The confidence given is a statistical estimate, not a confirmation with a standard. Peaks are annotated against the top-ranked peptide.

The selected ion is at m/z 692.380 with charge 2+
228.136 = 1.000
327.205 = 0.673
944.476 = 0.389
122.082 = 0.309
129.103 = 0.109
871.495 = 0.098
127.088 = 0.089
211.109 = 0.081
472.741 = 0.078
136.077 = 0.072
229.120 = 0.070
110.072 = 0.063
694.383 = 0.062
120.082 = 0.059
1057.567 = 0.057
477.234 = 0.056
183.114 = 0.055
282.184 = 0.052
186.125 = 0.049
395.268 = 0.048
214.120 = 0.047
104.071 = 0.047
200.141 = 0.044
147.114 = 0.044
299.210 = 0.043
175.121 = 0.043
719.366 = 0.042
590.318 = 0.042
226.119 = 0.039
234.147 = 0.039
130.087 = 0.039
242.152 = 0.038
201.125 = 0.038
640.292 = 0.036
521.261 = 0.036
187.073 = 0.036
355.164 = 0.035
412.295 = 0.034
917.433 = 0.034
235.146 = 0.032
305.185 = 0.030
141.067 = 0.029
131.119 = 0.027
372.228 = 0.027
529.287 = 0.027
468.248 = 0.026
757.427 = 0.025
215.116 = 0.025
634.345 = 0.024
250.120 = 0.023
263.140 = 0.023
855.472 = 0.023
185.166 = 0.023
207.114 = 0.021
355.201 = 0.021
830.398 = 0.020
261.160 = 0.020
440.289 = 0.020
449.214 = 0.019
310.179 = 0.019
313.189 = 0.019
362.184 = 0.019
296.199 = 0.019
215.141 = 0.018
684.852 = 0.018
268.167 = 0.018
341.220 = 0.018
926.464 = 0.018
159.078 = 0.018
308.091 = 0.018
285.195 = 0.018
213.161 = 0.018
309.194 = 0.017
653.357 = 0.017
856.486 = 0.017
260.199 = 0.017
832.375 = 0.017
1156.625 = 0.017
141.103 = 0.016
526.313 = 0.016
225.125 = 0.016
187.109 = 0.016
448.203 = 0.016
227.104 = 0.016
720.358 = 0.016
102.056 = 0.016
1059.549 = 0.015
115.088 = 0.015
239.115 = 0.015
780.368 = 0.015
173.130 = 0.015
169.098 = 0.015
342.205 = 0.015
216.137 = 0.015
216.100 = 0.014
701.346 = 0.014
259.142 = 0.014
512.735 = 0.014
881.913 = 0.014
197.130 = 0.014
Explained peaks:
ion	m/z
imm(E)	102.056
y1-H2O	129.103
y1-NH3	130.087
internal AS-H2O	141.067
y1	147.114
internal AS	159.078
internal VL-CO	185.166
internal NV-CO	186.125
internal DA	187.073
a2	200.141
b2-NH3	211.109
internal VL	213.161
internal NV	214.120
y2-H2O	216.137
internal PQ	226.119
b2	228.136
y2	234.147
a3	299.210
y3	305.185
b3-H2O	309.194
b3-NH3	310.179
b3	327.205
internal PQE	355.164
a4	412.295
b4	440.289
internal LPQE	468.248
y9^2+	472.741
y5	477.234
y10^2+	529.287
y6	590.318
y7-H2O	701.346
y7	719.366
y8-NH3	830.398
y9-H2O	926.464
y9	944.476
y10	1057.567
y11	1156.625
Suggested sequence: INVLPQEIGDASK
P(correct): 99%
Alternative assignments: none
Modifications: none
Calculated monoisotopic mass: 1382.7405 Da
Residues whose order the peaks leave open: I1-N2, P5-Q6, G9-D10

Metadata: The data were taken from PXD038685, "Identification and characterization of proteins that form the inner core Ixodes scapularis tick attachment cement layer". Organisms in this study: Ixodes scapularis and Oryctolagus cuniculus. Conditions of this sample: extract: urea protein extract, trypsin digest. The protease here was trypsin. Tandem mass spectra were obtained on Q Exactive HF.